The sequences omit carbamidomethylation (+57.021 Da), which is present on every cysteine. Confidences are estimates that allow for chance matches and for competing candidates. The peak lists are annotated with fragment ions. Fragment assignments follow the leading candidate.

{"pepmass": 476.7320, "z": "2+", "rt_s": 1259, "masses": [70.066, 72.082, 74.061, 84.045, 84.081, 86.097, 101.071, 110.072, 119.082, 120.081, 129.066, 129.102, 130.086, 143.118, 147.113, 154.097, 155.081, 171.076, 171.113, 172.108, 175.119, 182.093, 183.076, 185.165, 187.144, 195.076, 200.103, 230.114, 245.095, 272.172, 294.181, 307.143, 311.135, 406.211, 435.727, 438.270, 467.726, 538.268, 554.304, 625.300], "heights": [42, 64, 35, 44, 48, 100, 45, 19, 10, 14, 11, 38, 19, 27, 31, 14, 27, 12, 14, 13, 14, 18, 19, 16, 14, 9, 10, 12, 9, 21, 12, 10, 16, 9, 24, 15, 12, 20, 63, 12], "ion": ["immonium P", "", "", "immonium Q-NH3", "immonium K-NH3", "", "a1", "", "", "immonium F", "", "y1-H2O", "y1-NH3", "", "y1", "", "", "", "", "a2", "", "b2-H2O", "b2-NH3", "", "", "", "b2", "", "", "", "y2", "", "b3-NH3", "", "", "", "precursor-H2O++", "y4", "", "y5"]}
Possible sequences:
- QAQSPM[Oxidation]FK: high
Mods: oxidation on M6
Molecular formula: C41H65N11O13S
Precursor mass error: +1.1 ppm
Bonds covered: 5 of 7
Protein: Serine hydroxymethyltransferase (SHMT2, A0A671XUY7)
Order not shown by the fragments: Q1-A2, P5-M6

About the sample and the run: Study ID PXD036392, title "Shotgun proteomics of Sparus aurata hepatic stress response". The sample was obtained from Sparus aurata. Recorded for this sample: material: liver; trial: net handling; time: 45 days. Proteins were cut into peptides with trypsin. MS used: Q Exactive.